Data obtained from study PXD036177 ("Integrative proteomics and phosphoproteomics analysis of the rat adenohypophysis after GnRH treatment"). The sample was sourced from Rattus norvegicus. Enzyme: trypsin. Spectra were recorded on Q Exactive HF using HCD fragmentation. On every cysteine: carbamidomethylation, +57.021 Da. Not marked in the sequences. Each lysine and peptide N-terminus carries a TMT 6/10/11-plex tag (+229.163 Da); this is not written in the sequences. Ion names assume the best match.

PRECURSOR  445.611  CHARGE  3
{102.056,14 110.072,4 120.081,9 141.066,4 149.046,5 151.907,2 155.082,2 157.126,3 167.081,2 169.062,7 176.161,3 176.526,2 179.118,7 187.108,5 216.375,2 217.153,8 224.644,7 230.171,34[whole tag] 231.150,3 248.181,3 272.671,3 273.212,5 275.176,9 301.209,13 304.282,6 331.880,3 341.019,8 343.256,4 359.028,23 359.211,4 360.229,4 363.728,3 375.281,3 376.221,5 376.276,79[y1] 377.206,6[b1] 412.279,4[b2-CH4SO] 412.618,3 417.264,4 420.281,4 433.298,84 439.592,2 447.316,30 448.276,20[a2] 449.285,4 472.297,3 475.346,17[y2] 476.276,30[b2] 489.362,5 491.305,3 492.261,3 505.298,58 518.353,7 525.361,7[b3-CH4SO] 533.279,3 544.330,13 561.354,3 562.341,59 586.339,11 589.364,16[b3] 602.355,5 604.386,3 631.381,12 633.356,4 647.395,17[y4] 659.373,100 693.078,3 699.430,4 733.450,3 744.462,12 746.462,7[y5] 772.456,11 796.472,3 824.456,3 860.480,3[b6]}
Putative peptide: M(ox)VLVGDVK
Confidence in the match: 98%
Mods: oxidation on M1
Theoretical neutral mass: 1333.8045 Da
Share of listed intensity explained: 27%
Measured neutral mass: 1333.811 Da